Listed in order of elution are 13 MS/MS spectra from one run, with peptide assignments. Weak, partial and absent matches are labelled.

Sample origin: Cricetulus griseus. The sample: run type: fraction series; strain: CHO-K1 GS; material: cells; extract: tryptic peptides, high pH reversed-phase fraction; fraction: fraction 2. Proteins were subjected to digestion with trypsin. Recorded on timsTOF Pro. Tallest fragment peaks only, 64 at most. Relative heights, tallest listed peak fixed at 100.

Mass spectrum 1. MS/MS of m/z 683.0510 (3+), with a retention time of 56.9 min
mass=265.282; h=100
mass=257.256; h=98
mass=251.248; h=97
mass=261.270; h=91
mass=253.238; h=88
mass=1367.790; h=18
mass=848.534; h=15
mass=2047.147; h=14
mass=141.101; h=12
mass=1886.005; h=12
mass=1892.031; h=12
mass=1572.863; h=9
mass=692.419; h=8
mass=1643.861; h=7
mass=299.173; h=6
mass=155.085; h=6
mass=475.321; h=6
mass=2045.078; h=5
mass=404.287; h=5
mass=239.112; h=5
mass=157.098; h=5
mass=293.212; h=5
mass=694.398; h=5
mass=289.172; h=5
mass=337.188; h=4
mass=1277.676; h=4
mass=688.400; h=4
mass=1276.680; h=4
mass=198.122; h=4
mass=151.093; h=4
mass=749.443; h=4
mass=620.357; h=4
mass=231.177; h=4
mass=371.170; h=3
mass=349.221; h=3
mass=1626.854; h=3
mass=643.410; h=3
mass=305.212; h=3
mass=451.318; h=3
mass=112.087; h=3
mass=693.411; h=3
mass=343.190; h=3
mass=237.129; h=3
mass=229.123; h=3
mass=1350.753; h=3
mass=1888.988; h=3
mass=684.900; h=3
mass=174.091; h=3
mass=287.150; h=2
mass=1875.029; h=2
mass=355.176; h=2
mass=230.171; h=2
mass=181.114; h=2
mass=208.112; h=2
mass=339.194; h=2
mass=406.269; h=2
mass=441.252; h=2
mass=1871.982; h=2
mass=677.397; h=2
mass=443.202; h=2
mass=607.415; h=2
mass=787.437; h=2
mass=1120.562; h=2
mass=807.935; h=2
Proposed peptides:
1. [TMTpro]-VAPAQPSEDGPSRK[TMTpro]	good
Molecular formula: C76[13C]14H149N21[15N]4O28; Backbone bonds with an ion: 7 of 13
Ion assignments: 112.087 is Imm-R-NH3, 305.212 is cleaved tag, 404.287 is b1, 451.318 is y1, 475.321 is b2, 607.415 is y2, 643.410 is b4, 848.534 is y5, 1276.680 is y9, 1277.676 is y9 iso1, 1626.854 is y13-NH3, 1643.861 is y13, 2047.147 is precursor

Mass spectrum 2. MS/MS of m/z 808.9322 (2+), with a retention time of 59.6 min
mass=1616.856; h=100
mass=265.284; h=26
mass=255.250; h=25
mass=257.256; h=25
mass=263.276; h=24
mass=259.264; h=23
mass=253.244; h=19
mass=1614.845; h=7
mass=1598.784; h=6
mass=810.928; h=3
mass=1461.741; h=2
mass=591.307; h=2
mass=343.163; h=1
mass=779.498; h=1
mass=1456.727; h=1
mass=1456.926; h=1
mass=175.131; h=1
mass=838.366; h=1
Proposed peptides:
1. [TMTpro]-DGNSC[Carbamidomethyl]QLSK[TMTpro]	good
Molecular formula: C54[13C]14H115N15[15N]4O23S; Backbone bonds with an ion: 2 of 8
Ion assignments: 591.307 is b3, 779.498 is y4, 838.366 is b5, 1616.856 is precursor

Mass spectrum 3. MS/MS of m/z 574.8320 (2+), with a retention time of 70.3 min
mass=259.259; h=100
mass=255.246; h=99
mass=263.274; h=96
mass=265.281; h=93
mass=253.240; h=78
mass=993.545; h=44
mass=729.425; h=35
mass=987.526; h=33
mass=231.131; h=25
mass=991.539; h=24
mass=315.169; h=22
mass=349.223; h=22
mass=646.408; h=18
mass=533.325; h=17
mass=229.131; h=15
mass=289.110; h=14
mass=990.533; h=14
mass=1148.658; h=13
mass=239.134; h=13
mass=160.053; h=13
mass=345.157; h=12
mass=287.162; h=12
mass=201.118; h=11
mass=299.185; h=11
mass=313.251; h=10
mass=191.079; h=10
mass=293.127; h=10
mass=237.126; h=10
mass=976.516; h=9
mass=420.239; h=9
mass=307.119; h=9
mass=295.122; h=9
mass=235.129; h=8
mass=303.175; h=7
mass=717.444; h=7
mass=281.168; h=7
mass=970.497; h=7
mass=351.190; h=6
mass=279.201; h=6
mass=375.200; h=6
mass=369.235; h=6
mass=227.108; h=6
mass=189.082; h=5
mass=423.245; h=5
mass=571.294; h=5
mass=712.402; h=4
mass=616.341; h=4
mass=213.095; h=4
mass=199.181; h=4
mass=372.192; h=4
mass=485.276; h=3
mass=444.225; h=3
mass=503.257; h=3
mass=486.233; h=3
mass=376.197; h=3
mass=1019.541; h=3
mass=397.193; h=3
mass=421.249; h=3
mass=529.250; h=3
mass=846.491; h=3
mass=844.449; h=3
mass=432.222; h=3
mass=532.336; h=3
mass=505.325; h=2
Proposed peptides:
1. [TMTpro]-DLLAEQR	good
Molecular formula: C43[13C]7H86N12[15N]2O16; Backbone bonds with an ion: 5 of 6
Ion assignments: 303.175 is y2, 420.239 is b1, 432.222 is y3, 486.233 is y4-NH3, 503.257 is y4, 505.325 is a2, 533.325 is b2, 616.341 is y5, 646.408 is b3, 712.402 is y6-NH3, 717.444 is b4, 729.425 is y6, 846.491 is b5, 1148.658 is precursor

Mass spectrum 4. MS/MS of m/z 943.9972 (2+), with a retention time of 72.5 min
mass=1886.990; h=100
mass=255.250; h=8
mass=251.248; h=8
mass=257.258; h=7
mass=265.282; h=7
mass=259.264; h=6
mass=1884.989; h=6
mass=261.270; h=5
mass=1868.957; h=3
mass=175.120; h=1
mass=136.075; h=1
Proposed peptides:
1. [TMTpro]-QLNAQSYGVTSSTAR	tentative
Ion assignments: 136.075 is Imm-Y, 175.120 is y1, 1886.990 is precursor

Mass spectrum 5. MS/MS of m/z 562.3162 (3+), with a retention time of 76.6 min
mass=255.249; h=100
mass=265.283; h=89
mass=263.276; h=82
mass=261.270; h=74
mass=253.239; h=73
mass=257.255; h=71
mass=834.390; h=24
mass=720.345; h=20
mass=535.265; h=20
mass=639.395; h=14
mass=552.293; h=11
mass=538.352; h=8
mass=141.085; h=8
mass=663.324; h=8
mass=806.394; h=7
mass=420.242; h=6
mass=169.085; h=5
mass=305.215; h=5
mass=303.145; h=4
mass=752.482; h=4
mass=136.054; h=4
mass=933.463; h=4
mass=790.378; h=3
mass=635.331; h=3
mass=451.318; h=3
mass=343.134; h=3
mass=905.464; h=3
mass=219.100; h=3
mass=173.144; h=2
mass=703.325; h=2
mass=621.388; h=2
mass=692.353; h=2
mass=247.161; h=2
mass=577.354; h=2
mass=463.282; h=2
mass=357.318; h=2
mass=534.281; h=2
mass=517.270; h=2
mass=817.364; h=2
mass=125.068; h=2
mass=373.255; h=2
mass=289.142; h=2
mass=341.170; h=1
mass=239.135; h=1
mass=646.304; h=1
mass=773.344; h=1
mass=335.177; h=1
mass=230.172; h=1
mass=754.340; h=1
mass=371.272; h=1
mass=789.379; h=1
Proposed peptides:
1. [TMTpro]-DDQGNVLTSK[TMTpro]	firm
Molecular formula: C59[13C]14H123N15[15N]4O25; Backbone bonds with an ion: 9 of 9
Ion assignments: 305.215 is cleaved tag, 420.242 is b1, 451.318 is y1, 535.265 is b2, 538.352 is y2, 621.388 is y3-H2O, 635.331 is a3, 639.395 is y3, 646.304 is b3-NH3, 663.324 is b3, 692.353 is a4, 703.325 is b4-NH3, 720.345 is b4, 752.482 is y4, 806.394 is a5, 817.364 is b5-NH3, 834.390 is b5, 905.464 is a6, 933.463 is b6

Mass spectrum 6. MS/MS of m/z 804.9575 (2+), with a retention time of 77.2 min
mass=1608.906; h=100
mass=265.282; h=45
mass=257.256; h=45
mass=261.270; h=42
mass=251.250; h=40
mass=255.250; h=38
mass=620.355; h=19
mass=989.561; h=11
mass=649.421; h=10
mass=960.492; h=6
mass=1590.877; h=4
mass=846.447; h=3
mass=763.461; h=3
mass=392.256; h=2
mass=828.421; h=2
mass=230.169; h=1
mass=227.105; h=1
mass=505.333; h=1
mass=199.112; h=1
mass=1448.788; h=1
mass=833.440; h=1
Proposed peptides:
1. [TMTpro]-SEVPDPTQK[TMTpro]	tentative
Ion assignments: 620.355 is b3, 989.561 is y6, 1608.906 is precursor

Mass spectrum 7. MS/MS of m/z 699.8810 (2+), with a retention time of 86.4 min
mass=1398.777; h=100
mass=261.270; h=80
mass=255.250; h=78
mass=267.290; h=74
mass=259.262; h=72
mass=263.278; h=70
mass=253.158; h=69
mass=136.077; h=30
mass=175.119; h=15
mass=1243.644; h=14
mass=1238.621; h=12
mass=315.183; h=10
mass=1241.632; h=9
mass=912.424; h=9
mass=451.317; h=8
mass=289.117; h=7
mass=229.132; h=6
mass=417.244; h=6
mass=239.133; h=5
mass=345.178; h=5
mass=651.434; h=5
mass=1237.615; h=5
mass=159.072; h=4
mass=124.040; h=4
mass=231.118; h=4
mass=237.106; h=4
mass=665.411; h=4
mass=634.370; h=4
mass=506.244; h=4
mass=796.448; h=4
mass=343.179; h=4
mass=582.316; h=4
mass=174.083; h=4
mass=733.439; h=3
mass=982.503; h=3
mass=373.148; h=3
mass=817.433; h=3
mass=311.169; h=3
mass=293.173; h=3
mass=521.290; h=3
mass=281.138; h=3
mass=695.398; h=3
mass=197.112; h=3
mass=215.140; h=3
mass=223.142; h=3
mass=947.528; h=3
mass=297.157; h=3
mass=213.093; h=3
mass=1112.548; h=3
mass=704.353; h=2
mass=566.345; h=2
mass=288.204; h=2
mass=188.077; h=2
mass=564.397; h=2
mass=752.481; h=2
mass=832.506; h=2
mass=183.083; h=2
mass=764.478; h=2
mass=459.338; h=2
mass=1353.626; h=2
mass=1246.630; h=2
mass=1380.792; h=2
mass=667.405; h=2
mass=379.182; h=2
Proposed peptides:
1. [TMTpro]-NYITADELR	good
Molecular formula: C55[13C]7H100N14[15N]2O20; Backbone bonds with an ion: 6 of 8
Ion assignments: 136.077 is Imm-Y, 175.119 is y1, 288.204 is y2, 417.244 is y3, 582.316 is b2, 667.405 is a3, 695.398 is b3, 704.353 is y6, 796.448 is b4, 817.433 is y7, 982.503 is b6
Probable co-eluting peptide: [TMTpro]-SELVVDK[TMTpro] (2+, m/z 699.43): 451.317 is y1, 566.345 is y2, 634.370 is b3, 665.411 is y3, 733.439 is b4, 764.478 is y4, 832.506 is b5, 947.528 is b6

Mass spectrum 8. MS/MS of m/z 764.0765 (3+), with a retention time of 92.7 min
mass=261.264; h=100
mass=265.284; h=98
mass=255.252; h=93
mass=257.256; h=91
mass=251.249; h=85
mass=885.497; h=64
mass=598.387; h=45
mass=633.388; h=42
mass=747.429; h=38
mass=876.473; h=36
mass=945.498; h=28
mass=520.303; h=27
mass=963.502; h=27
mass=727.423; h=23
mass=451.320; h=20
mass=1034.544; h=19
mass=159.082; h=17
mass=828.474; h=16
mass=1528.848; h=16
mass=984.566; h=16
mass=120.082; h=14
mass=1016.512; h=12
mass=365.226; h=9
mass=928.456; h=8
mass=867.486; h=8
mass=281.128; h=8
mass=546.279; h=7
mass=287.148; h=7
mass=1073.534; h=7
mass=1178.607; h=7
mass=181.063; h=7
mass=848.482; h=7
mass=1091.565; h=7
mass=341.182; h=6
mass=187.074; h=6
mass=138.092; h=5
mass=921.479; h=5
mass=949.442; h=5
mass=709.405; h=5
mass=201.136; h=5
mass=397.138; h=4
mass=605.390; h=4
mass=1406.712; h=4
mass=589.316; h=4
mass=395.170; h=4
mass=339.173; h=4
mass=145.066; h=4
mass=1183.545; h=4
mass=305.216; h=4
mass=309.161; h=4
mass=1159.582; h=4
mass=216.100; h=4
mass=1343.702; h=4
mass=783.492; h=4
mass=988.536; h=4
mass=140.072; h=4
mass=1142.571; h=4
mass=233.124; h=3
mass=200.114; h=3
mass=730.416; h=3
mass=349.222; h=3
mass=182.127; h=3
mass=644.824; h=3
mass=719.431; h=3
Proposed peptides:
1. [TMTpro]-SQLNESAGSQVGTEFK[TMTpro]	firm
Molecular formula: C86[13C]14H162N22[15N]4O34; Backbone bonds with an ion: 14 of 15
Ion assignments: 120.082 is Imm-F, 305.216 is cleaved tag, 451.320 is y1, 520.303 is b2, 598.387 is y2, 605.390 is a3, 633.388 is b3, 719.431 is a4, 727.423 is y3, 747.429 is b4, 828.474 is y4, 848.482 is a5, 867.486 is y5-H2O, 876.473 is b5, 885.497 is y5, 945.498 is b6-H2O, 963.502 is b6, 984.566 is y6, 1034.544 is b7, 1091.565 is b8, 1178.607 is b9

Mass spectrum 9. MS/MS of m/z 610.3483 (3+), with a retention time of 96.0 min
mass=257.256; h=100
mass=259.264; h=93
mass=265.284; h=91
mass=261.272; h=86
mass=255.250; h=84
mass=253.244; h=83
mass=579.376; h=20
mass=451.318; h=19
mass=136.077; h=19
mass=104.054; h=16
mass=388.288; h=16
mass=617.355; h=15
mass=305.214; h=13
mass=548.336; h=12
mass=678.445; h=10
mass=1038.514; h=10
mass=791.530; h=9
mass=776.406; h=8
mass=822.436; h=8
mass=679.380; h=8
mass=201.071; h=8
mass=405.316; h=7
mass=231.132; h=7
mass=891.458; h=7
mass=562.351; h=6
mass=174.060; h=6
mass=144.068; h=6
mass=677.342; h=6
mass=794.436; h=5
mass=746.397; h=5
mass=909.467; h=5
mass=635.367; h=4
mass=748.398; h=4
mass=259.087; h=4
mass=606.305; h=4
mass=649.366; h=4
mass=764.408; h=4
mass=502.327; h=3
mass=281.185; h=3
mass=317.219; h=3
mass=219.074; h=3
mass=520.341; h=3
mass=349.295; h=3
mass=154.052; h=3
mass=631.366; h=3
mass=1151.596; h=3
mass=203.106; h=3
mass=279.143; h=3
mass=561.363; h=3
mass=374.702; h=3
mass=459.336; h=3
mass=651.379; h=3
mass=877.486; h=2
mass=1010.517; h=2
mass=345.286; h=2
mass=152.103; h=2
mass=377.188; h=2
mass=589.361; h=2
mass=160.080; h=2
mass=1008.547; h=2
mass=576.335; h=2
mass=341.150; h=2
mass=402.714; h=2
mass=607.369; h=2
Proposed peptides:
1. [Acetyl]-TMDK[TMTpro]SELVQK[TMTpro]	good
Molecular formula: C67[13C]14H139N15[15N]4O25S; Backbone bonds with an ion: 7 of 9
Ion assignments: 104.054 is Imm-M, 144.068 is b1, 305.214 is cleaved tag, 402.714 is b4-H2O^2+, 451.318 is y1, 562.351 is y2-NH3, 579.376 is y2, 678.445 is y3, 791.530 is y4, 794.436 is a4, 822.436 is b4, 891.458 is b5-H2O, 909.467 is b5, 1010.517 is a6, 1038.514 is b6, 1151.596 is b7

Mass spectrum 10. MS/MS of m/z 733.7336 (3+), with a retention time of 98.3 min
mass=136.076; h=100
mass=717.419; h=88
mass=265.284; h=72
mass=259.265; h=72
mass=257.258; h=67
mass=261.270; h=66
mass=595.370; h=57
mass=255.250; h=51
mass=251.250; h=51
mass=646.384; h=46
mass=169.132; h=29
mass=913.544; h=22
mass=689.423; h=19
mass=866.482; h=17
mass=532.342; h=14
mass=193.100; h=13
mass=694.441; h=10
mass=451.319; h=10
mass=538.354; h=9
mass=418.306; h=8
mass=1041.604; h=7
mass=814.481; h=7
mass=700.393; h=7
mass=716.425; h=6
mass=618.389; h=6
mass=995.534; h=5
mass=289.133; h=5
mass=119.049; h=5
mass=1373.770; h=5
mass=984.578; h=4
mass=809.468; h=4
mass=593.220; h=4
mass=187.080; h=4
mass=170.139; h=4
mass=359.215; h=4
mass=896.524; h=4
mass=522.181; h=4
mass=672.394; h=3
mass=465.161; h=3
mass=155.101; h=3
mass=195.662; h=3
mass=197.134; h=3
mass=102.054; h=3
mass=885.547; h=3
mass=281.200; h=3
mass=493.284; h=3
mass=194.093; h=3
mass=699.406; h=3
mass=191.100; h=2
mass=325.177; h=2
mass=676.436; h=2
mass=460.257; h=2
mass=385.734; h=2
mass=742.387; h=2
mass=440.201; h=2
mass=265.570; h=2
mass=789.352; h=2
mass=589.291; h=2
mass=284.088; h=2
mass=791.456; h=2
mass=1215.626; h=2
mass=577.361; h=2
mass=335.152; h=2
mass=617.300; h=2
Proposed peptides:
1. [TMTpro]-LNNAPVAGYEGDVGSK[TMTpro]	firm
Molecular formula: C84[13C]14H157N21[15N]4O31; Backbone bonds with an ion: 15 of 15
Ion assignments: 102.054 is Imm-E, 136.076 is Imm-Y, 418.306 is b1, 451.319 is y1, 465.161 is internal YEGD, 532.342 is b2, 538.354 is y2, 577.361 is y3-H2O, 595.370 is y3, 618.389 is a3, 646.384 is b3, 676.436 is y4-H2O, 689.423 is a4, 694.441 is y4, 699.406 is b4-H2O, 700.393 is b4-NH3, 717.419 is b4, 791.456 is y5-H2O, 809.468 is y5, 814.481 is b5, 866.482 is y6, 885.547 is a6, 896.524 is b6-NH3, 913.544 is b6, 984.578 is b7, 995.534 is y7, 1041.604 is b8, 1215.626 is y9

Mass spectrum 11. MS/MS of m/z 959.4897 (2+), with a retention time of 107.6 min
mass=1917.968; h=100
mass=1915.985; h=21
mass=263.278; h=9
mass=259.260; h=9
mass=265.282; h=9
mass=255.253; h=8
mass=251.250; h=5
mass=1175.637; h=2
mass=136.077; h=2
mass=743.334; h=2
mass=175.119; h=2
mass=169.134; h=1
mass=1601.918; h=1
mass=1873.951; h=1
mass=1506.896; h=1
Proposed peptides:
1. [TMTpro]-YC[Carbamidomethyl]DPVVLTYQAER	tentative
Ion assignments: 136.077 is Imm-Y, 175.119 is y1, 743.334 is b3, 1175.637 is y10, 1917.968 is precursor

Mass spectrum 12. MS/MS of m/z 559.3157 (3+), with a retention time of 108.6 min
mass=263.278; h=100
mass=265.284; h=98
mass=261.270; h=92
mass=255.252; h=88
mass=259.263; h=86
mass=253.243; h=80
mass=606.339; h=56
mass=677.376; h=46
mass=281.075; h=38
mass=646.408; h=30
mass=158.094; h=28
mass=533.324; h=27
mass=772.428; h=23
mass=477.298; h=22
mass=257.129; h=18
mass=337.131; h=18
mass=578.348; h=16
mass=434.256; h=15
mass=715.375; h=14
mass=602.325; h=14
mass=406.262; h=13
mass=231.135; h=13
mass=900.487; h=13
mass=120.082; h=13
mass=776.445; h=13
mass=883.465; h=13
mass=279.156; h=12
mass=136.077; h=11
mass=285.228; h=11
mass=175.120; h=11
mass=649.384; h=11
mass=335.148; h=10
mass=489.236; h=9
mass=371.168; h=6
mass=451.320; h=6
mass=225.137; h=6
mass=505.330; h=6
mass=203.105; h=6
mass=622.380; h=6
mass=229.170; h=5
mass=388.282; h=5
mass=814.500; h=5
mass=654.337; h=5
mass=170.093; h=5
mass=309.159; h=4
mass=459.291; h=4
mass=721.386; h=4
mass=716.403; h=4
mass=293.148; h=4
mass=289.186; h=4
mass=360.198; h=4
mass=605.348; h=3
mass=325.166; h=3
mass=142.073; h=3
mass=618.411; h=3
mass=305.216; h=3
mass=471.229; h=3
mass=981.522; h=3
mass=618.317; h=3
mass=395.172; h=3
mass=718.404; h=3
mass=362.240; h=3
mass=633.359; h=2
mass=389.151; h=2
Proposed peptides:
1. [TMTpro]-TAEAVQGLLEQGR	firm
Molecular formula: C65[13C]7H123N19[15N]2O24; Backbone bonds with an ion: 10 of 12
Ion assignments: 158.094 is y1-NH3, 175.120 is y1, 305.216 is cleaved tag, 360.198 is y3, 406.262 is b1, 459.291 is b2-H2O, 471.229 is y4-H2O, 477.298 is b2, 489.236 is y4, 578.348 is a3, 602.325 is y5, 606.339 is b3, 649.384 is a4, 677.376 is b4, 772.428 is y7, 776.445 is b5, 883.465 is y8-NH3, 900.487 is y8

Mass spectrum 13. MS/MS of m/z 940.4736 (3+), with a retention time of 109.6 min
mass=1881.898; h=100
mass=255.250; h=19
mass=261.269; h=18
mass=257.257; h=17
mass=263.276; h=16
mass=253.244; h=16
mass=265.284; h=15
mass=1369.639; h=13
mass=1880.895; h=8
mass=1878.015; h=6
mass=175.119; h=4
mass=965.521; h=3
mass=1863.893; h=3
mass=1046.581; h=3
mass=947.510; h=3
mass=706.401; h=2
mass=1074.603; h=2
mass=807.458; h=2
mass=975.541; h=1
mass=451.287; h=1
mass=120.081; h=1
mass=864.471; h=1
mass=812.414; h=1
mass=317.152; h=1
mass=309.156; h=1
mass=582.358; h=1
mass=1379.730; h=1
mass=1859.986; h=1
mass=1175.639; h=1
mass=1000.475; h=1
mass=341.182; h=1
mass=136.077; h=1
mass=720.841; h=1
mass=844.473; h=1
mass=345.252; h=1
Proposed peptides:
1. [TMTpro]-VSGSATGTVSDLAPGQSGMDDMK[TMTpro]	good
Molecular formula: C104[13C]14H197N27[15N]4O43S2; Backbone bonds with an ion: 9 of 22
Ion assignments: 582.358 is y2, 706.401 is b5, 720.841 is y11^2+, 807.458 is b6, 812.414 is y4, 864.471 is b7, 947.510 is b8-H2O, 965.521 is b8, 1000.475 is y6, 1046.581 is b9-H2O, 1369.639 is y10, 1379.730 is b12